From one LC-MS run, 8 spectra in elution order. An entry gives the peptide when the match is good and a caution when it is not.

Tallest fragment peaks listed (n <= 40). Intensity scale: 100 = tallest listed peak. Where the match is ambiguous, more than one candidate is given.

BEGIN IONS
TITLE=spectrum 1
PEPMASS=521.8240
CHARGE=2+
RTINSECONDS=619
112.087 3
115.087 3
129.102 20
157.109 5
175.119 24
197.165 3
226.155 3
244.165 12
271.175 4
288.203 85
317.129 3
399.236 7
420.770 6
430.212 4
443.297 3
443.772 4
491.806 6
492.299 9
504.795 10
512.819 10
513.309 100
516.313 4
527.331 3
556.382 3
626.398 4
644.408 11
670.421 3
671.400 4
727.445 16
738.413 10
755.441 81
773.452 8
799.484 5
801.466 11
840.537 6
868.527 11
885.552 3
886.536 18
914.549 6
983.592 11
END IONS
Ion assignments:
y1	175.119
y2	288.203
y4	516.313
y5	644.408
y6	773.452
y7	886.536
y7++	443.772
b3	399.236
b4	527.331
b5	626.398
b6	755.441
b7	868.527
y1-H2O	157.109
y2-NH3	271.175
b6-NH3	738.413
a6	727.445
precursor-H2O++	512.819
precursor-NH3++	513.309
imm R-NH3	112.087
Suggested sequence: RLEKVEIR
Assignment confidence: high, 99%

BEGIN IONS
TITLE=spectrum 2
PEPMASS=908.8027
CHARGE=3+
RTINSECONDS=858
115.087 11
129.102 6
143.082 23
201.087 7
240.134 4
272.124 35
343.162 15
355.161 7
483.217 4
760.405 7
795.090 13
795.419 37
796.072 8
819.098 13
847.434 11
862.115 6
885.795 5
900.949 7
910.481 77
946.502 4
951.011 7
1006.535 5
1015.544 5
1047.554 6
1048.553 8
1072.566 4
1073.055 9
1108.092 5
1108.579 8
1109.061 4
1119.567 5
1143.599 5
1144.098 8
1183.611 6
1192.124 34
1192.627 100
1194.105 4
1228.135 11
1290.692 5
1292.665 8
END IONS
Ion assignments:
y6	760.405
y7	847.434
y8	946.502
y9	1047.554
b2	143.082
b3	272.124
b4	343.162
y1-H2O	129.102
y10-NH3	1143.599
a2	115.087
int APA	240.134
int PEQ	355.161
int PAADQ	483.217
y9 isotope	1048.553
Suggested sequence: AAEAPAADQPKQEKEITVSPEQMKK
Assignment confidence: fairly high, 90%

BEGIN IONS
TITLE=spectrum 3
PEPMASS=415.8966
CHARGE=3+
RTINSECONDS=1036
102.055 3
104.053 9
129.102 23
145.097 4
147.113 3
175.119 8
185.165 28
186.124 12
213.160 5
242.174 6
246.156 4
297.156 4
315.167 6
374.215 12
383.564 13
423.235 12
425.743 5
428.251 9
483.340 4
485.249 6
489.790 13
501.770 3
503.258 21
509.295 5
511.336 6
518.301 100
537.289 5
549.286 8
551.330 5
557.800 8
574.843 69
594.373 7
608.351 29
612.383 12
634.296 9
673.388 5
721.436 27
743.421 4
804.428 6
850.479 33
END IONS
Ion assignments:
y1	175.119
y2	246.156
y3	374.215
y4	503.258
y5	634.296
b5	511.336
b6	612.383
b7	743.421
y4-H2O	485.249
b6-H2O	594.373
a5	483.340
imm E	102.055
imm M	104.053
Suggested sequence: ALRGLTMEQAR
Assignment confidence: high, 99%
Likely also present: VLGKELGKFTR (3+, m/z 416.59): b2 213.160, y3 423.235, y4 551.330, y5 608.351, y6 721.436, y7 850.479

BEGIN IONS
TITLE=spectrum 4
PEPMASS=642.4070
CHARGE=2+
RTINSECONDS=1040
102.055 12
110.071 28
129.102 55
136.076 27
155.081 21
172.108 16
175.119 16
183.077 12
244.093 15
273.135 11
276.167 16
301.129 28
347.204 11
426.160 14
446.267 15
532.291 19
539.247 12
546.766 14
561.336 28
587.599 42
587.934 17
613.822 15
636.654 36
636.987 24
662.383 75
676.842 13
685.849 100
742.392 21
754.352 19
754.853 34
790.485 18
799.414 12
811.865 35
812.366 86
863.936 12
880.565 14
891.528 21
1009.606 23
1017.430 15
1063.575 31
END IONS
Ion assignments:
b8	880.565
b9	1009.606
y1-H2O	129.102
imm E	102.055
Suggested sequence: ARVVVLLEEKK
Assignment confidence: low, 60%
Alternative assignments: another sequence or form, low, 40%
Likely also present: QAENISGYGDTKTTITAR (3+, m/z 642.66): y1 175.119, y3 347.204, y5 561.336, y6 662.383, y8 891.528, y10 1063.575

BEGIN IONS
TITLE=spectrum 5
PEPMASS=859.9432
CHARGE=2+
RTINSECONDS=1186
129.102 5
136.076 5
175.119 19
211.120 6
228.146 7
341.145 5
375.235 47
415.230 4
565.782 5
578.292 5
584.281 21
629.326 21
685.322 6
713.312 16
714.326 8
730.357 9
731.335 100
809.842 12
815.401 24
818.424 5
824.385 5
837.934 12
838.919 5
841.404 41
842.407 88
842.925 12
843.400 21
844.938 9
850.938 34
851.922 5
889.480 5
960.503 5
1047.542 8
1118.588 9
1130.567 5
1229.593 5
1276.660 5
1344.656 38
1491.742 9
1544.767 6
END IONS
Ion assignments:
y1	175.119
y3	375.235
y9	889.480
y10	960.503
y11	1047.542
y12	1118.588
y14	1276.660
y17	1491.742
b2	228.146
b14	1130.567
b14++	565.782
b16	1344.656
b18	1544.767
b2-NH3	211.120
b7-NH3	584.281
precursor-H2O++	850.938
Suggested sequence: ARGASSAASAASAAVDTVR
Assignment confidence: high, 99%

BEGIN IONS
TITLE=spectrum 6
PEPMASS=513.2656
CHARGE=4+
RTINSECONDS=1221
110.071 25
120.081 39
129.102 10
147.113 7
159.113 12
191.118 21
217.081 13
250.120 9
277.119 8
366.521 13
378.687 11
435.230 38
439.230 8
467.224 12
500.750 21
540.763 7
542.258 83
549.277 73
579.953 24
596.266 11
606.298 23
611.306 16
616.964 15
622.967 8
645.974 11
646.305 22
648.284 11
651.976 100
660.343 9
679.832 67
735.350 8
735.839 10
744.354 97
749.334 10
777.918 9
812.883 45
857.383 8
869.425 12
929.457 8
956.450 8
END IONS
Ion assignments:
y1	147.113
y9	929.457
y14++	777.918
y16+++	611.306
y17+++	660.343
y1-H2O	129.102
a2	191.118
imm F	120.081
Suggested sequence: AFNYLNRKNPGDEELAAK
Assignment confidence: fairly high, 90%

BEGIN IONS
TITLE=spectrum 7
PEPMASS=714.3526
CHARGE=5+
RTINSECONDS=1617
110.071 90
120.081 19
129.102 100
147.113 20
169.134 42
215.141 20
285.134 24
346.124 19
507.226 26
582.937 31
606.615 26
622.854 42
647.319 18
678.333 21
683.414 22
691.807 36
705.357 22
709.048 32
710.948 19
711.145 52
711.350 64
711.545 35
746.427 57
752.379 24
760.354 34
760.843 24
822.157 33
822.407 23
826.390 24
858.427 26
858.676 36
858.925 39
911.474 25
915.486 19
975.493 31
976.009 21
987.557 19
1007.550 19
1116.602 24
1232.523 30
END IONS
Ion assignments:
y1	147.113
y6	711.350
y7	826.390
y11++	647.319
y16++	911.474
y17++	975.493
b2	285.134
b11++	691.807
b12++	760.354
b12+++	507.226
b14+++	582.937
b15+++	606.615
y1-H2O	129.102
precursor-NH3^5	710.948
imm H	110.071
imm F	120.081
precursor-NH3^5 isotope	711.145
Suggested sequence: HFYDLSREGNYHVQAVVKMPNQKDMFASQK
Assignment confidence: fairly high, 90%

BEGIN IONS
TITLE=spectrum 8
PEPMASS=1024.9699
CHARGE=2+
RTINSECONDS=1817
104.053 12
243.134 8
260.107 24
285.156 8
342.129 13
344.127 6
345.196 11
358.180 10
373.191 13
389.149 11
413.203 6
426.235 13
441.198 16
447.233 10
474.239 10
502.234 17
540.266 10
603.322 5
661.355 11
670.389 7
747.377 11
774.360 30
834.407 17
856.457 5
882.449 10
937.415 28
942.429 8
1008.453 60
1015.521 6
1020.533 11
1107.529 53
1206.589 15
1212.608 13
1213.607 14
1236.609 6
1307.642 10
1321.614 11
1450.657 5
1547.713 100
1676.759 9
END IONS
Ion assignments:
y5	447.233
y7	603.322
y9	747.377
y10	834.407
y11	937.415
y12	1008.453
y13	1107.529
y14	1206.589
y15	1321.614
y16	1450.657
y17	1547.713
y17++	774.360
y18	1676.759
b3	260.107
b4	373.191
b5	502.234
b9	942.429
a4	345.196
a5	474.239
int LE	243.134
int PED	342.129
int PEDV	441.198
int PEDVV	540.266
imm M	104.053
Suggested sequence: AGMLEPEDVVACSGSGVSGAGR
Assignment confidence: high, 99%

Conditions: The biological material was derived from Akkermansia muciniphila ATCC BAA-835. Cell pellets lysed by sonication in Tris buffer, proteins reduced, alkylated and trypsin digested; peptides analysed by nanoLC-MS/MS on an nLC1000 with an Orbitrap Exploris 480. Recorded for this sample: strain: MucT (ATCC BAA-835); material: cells; medium: basal medium; treatment: vehicle control; time: 21 h. Proteins were digested with trypsin. Fragmentation: HCD; instrument: Orbitrap Exploris 480.